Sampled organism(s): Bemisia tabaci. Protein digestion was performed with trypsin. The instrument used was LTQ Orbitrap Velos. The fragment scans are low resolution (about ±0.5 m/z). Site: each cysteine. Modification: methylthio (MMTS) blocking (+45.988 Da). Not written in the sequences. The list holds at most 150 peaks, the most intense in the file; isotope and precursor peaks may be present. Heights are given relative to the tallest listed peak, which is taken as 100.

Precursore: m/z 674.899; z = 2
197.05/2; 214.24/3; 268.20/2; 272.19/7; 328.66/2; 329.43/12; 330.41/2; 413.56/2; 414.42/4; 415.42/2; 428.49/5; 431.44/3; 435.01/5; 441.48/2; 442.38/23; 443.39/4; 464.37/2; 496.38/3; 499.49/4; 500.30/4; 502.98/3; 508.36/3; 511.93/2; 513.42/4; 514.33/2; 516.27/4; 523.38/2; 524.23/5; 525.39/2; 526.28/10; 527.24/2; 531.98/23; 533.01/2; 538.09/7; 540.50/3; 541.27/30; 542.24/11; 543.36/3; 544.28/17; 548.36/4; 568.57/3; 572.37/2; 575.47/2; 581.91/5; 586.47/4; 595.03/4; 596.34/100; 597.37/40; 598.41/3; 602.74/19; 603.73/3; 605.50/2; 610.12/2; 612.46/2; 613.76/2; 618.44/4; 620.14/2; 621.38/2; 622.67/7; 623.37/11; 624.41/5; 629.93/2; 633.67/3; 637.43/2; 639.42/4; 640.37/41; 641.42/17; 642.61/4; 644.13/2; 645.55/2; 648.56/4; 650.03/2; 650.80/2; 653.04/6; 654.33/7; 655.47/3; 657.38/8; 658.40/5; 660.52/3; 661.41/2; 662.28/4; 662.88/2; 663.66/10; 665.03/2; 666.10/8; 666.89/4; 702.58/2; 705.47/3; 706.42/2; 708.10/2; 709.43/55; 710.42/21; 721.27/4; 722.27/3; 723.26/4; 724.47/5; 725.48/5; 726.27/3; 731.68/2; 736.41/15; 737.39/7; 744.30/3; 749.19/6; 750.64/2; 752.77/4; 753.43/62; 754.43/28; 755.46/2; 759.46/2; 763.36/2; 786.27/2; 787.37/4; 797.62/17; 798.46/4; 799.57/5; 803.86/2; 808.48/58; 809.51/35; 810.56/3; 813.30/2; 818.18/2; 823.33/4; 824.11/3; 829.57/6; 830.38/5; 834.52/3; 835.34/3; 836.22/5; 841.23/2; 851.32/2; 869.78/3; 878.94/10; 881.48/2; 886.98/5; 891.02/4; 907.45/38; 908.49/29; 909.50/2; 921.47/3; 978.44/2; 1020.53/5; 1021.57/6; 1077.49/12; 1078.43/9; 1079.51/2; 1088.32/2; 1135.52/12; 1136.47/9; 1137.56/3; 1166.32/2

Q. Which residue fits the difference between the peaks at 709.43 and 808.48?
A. With a residue mass of 99.07, valine (V) matches the gap of 99.05.

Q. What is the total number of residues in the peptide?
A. It has 13 residues.

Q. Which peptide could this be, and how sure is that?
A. {"NVDIVVIPAGVPR": "99%"}

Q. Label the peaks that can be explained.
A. y2 (272.19), b4 (442.38), b4 M+1 (443.39), b5-17 (524.23), b5 (541.27), b5 M+1 (542.24), y6 (596.34), y6 M+1 (597.37), b6-17 (623.37), b6-17 M+1 (624.41), b6 (640.37), b6 M+1 (641.42), precursor-18^2 (666.10), y7 (709.43), y7 M+1 (710.42), b7-17 (736.41), b7-17 M+1 (737.39), b7 (753.43), b7 M+1 (754.43), y8 (808.48), y8 M+1 (809.51), y9 (907.45), b9 (921.47), b11 (1077.49), b11 M+1 (1078.43), y11 (1135.52), y11 M+1 (1136.47)